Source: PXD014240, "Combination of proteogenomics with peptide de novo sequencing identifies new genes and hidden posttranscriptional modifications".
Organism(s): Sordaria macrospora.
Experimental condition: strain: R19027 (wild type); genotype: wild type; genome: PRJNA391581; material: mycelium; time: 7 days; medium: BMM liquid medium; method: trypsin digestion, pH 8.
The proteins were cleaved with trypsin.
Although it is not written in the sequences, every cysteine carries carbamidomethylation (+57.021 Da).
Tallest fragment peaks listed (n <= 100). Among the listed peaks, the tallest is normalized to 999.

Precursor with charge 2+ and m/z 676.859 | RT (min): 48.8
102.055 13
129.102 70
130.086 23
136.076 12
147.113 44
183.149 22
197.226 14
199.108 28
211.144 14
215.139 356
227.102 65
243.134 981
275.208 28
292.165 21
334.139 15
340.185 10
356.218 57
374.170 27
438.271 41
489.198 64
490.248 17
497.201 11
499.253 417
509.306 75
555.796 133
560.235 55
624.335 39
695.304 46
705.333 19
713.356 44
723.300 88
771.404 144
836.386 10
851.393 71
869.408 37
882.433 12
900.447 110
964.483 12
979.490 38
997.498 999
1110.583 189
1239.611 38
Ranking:
#1 IELPEFDAYKK (99%)
Mods: none | Formula: C64H97N13O19 | Backbone bonds with an ion: 9 of 10 | Protein match: 1,3-beta-glucanosyltransferase (SMACR_00788, A0A8S9A0L5) | Protein positions: 321-331 | Measured neutral mass: 1351.703 Da
Fragment assignments: 147.113: y1, 275.208: y2, 438.271: y3, 509.306: y4, 624.335: y5, 771.404: y6, 900.447: y7, 997.498: y8, 499.253: y8++, 1110.583: y9, 555.796: y9++, 243.134: b2, 356.218: b3, 129.102: y1-H2O, 130.086: y1-NH3, 882.433: y7-H2O, 979.490: y8-H2O, 490.248: y8-H2O++, 215.139: a2, 183.149: int LP-CO, 199.108: int PE-CO, 211.144: int LP, 227.102: int PE, 292.165: int YK, 334.139: int FDA, 340.185: int ELP, 374.170: int PEF, 489.198: int PEFD, 497.201: int FDAY, 560.235: int PEFDA, 723.300: int PEFDAY, 102.055: imm(E), 136.076: imm(Y)